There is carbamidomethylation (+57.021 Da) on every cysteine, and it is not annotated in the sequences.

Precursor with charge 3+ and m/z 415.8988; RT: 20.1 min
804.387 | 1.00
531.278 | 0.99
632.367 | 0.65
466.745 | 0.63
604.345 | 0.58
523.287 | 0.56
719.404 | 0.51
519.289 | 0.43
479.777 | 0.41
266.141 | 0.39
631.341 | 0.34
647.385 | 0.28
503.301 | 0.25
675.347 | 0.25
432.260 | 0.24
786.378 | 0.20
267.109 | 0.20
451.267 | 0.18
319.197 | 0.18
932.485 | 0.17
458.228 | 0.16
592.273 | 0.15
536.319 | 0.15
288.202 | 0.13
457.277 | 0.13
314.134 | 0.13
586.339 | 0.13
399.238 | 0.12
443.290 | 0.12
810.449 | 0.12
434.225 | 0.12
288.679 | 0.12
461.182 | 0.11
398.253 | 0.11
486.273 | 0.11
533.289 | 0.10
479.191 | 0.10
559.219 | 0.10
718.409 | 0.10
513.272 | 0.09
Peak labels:
y(3) +WVK: 432.260
y(4) +A: 503.301
y(6) +GD: 675.347
y(7) +E: 804.387
y(8) +K: 932.485
y(8)^2+: 466.745
y(9)^2+ +I: 523.287
y(4)-17: 486.273
y(7)-18: 786.378
y(8)-17^2+: 458.228
Ranking:
* SLIKEGDAWVK: 0.99
Mods: none; Formula: C57H92N14O17; Monoisotopic mass: 1244.6765 Da; Bonds covered: 6 of 10; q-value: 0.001; Observed mass: 1244.675 Da

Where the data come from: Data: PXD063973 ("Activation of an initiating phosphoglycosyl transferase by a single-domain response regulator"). Taxonomy: Myxococcus xanthus DK 1622. Peptides were generated by digestion with trypsin. Instrument and fragmentation method: Orbitrap Exploris 480, HCD.